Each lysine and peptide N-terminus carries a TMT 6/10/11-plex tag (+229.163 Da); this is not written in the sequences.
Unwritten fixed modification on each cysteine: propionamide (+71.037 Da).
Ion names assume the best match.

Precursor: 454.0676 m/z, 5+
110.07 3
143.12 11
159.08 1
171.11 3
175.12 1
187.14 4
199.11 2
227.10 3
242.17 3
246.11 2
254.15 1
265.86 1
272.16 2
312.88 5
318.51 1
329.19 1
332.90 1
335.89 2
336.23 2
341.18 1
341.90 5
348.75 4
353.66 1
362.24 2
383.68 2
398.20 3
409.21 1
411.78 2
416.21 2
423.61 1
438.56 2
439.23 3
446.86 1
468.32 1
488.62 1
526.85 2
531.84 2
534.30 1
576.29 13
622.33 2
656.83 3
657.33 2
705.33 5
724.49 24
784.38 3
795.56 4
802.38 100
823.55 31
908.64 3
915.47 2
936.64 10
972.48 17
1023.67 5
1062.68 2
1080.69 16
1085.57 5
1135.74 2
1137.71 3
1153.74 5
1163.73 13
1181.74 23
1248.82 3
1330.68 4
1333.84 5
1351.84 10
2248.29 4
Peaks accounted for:
| m/z | ion |
|---|---|
| 110.07 | immonium H |
| 143.12 | internal-LG-CO |
| 159.08 | internal-GT |
| 171.11 | internal-LG |
| 175.12 | y1 |
| 199.11 | internal-PE-CO |
| 227.10 | internal-PE |
| 242.17 | b2^3 |
| 246.11 | internal-SGT |
| 254.15 | internal-GTL-H2O |
| 272.16 | internal-GTL |
| 312.88 | b4^3 |
| 341.90 | b5^3 |
| 439.23 | y3 |
| 531.84 | b6-H2O^2 |
| 576.29 | y4 |
| 622.33 | y11^2 |
| 656.83 | y12-H2O^2 |
| 657.33 | y12-NH3^2 |
| 705.33 | y5 |
| 724.49 | b2 |
| 784.38 | y6-H2O |
| 795.56 | a3 |
| 802.38 | y6 |
| 823.55 | b3 |
| 908.64 | a4 |
| 915.47 | y7 |
| 936.64 | b4 |
| 972.48 | y8 |
| 1023.67 | b5 |
| 1062.68 | b6-H2O |
| 1080.69 | b6 |
| 1085.57 | y9 |
| 1153.74 | a7 |
| 1163.73 | b7-H2O |
| 1181.74 | b7 |
| 1330.68 | y12 |
| 1333.84 | b9-H2O |
| 1351.84 | b9 |
Call: KHVLSGTLGIPEHTYR
Confidence in the match: confident, 99%
Other contenders: none in contention
Mods: only the fixed ones | Error: +0.7 ppm | Matched intensity: 87% | Bond coverage: 13 of 15 | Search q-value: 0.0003 | From protein: Thy-1 membrane glycoprotein (Thy1, P01831) | Residues: 61-76

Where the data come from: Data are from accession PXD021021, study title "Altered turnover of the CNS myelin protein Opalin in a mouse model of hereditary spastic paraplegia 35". The biological source of the sample is Mus musculus. The digest was prepared with trypsin. Mass spectrometer used: LTQ Orbitrap Velos. Fragment peaks have been charge-reduced to 1+ wherever their charge could be determined.